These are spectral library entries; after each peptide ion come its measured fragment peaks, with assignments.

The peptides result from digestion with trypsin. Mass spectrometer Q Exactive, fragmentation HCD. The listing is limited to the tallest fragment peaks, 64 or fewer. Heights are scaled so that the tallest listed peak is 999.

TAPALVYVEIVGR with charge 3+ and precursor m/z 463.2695
101.072 (60);
102.055 (261) [Imm-E];
110.072 (93);
111.951 (46);
115.087 (49);
120.081 (469);
129.102 (178);
130.086 (65);
136.076 (999) [Imm-Y];
141.102 (73) [int AP-CO];
145.098 (665) [a2];
147.112 (88);
158.093 (47) [y1-NH3];
169.097 (471) [int AP];
173.092 (295) [b2];
173.129 (79);
175.119 (256) [y1];
185.165 (75);
197.127 (77);
201.123 (182) [int VE-CO];
215.113 (60) [y2-NH3];
215.138 (76);
229.119 (53) [int VE];
230.113 (73);
232.142 (352) [y2];
235.144 (78) [int VY-CO];
263.140 (53) [int VY];
282.182 (477) [int PAL];
301.511 (232);
314.180 (51) [y3-NH3];
331.209 (656) [y3];
342.019 (56);
359.029 (236);
360.031 (511);
361.027 (71);
381.249 (267) [int PALV];
427.259 (47);
430.089 (438);
436.255 (180) [b5-H2O];
444.294 (664) [y4];
454.266 (217) [b5];
516.316 (58);
535.325 (102) [b6-H2O];
544.314 (262) [int PALVY];
553.336 (76) [b6];
555.324 (100) [y5-H2O];
573.336 (915) [y5];
672.401 (488) [y6];
698.384 (49) [b7-H2O];
835.464 (292) [y7];
934.534 (81) [y8]
Match probability: 99%

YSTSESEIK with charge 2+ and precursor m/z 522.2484
119.050 (40);
129.102 (32) [y1-H2O];
130.086 (25) [y1-NH3];
136.076 (999) [Imm-Y];
147.113 (79) [y1];
161.093 (17) [int ST-CO];
171.077 (31) [int ST-H2O];
175.087 (10);
178.087 (95);
189.088 (24) [int ST];
199.071 (17) [int SE-H2O];
205.098 (31);
217.082 (28) [int SE];
223.108 (285) [a2];
233.092 (54) [b2-H2O];
251.103 (96) [b2];
260.197 (98) [y2];
300.120 (20);
334.140 (21) [b3-H2O];
371.691 (17);
372.191 (26);
387.153 (20);
388.197 (18) [y7-H2O 2+];
389.241 (20) [y3];
405.162 (17) [int STSE];
415.147 (25);
422.706 (59);
433.158 (29) [int SESE];
476.273 (95) [y4];
498.186 (18);
516.193 (32);
534.203 (30);
585.212 (35);
603.229 (21);
605.314 (73) [y5];
621.240 (23);
674.334 (17) [y6-H2O];
692.346 (177) [y6];
775.379 (22) [y7-H2O];
793.394 (317) [y7];
827.378 (43);
844.401 (40);
862.420 (31) [y8-H2O];
880.427 (309) [y8];
890.414 (24)
Match probability: 99%